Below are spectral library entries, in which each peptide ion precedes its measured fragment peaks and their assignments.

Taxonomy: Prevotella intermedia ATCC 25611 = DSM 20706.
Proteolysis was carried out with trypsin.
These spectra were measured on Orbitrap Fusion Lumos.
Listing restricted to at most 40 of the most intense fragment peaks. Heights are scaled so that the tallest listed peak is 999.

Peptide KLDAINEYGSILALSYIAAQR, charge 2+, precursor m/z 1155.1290
129.102 204
175.118 181 y1
197.164 133
214.191 72 a2
244.092 71 internal NE
300.155 206 internal LDA
303.177 72 y2
339.202 125 b3-H2O
357.213 223 b3
374.214 124 y3
400.255 149 a4
428.250 195 b4
445.251 265 y4
513.339 371 a5
541.334 311 b5
543.240 87
558.335 138 y5
638.350 98 b6-NH3
655.377 90 b6
721.398 157 y6
767.395 72 b7-NH3
784.419 167 b7
808.430 443 y7
921.514 318 y8
947.481 128 b8
992.551 559 y9
1091.536 83 b10
1105.635 688 y10
1146.620 116 parent-NH3^2+
1204.618 93 b11
1218.719 252 y11
1305.751 299 y12
1317.703 74 b12
1362.771 999 y13
1525.834 796 y14
1654.877 376 y15
1751.901 101
1768.920 826 y16
1882.003 199 y17
1953.040 134 y18
Reliability: 0.99

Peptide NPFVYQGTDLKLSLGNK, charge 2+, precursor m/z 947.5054
120.080 532 F immonium
129.102 310 y1-H2O
136.076 192 Y immonium
147.113 128 y1
175.119 127
184.108 100 a2
195.076 131 b2-NH3
212.103 442 b2
217.133 161 internal PF-CO
219.149 109
245.128 267 internal PF
292.129 123 internal YQ
293.113 185
318.130 205
318.178 185 y3
341.161 299 b3-H2O
342.145 487 b3-NH3
344.197 134 internal PFV
359.172 999 b3
413.219 134
431.261 152 y4
441.213 177 b4-NH3
458.240 297 b4
518.294 291 y5
631.378 177 y6
738.353 239
759.473 208 y7
872.556 179 y8
890.989 154
938.471 374
1037.538 153
1124.571 169
1145.653 383 y11
1238.612 111
1256.686 182 y12-NH3
1273.708 163 y12
1352.657 281
1436.776 549 y13
1465.739 107
1535.844 132 y14
Reliability: 0.99